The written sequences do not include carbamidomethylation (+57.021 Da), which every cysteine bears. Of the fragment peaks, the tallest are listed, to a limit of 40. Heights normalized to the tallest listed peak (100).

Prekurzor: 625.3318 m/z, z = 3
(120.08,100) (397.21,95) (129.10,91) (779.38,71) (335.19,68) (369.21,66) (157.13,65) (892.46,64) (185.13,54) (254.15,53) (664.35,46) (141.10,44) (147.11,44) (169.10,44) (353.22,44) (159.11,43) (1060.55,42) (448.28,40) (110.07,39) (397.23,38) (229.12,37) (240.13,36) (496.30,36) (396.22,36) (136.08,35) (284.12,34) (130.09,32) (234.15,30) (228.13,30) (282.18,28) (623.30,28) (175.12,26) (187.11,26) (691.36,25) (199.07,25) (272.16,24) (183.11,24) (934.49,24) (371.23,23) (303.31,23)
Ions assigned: 147.11 [y1]; 234.15 [y2]; 335.19 [y3]; 448.28 [y4]; 664.35 [y6]; 779.38 [y7]; 892.46 [y8]; 1060.55 [y10]; 185.13 [b2]; 272.16 [b3]; 371.23 [b4]; 129.10 [y1-H2O]; 130.09 [y1-NH3]; 254.15 [b3-H2O]; 353.22 [b4-H2O]; 157.13 [a2]; 141.10 [int. PA-CO]; 159.11 [int. SV-CO]; 169.10 [int. PA]; 187.11 [int. SV]; 228.13 [int. LN]; 229.12 [int. LD]; 282.18 [int. PAL]; 284.12 [int. DPA]; 397.21 [int. DPAL]
Putative peptide: LASVLNTDPALDSELTSK - 99%
Molecular formula: C80H136N20O31; Monoisotopic mass: 1872.9680 Da; Precursor error: +2.9 ppm; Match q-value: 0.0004; Neutral mass: 1872.974 Da; Order not fixed by the main ion series: L1-A2, L5-D8, P9-A10, S13-E14

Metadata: The analysed material came from Mus musculus. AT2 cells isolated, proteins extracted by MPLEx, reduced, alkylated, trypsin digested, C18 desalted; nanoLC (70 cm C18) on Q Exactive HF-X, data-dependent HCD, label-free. Experimental condition: strain: C57BL/6J; material: isolated lung alveolar type 2 cells; genotype: Sftpc I73T knock-in with Emc3 deletion in AT2 cells (I73T/CreERT;Emc3 flox/flox). Enzyme: trypsin. Method used for fragmentation: HCD.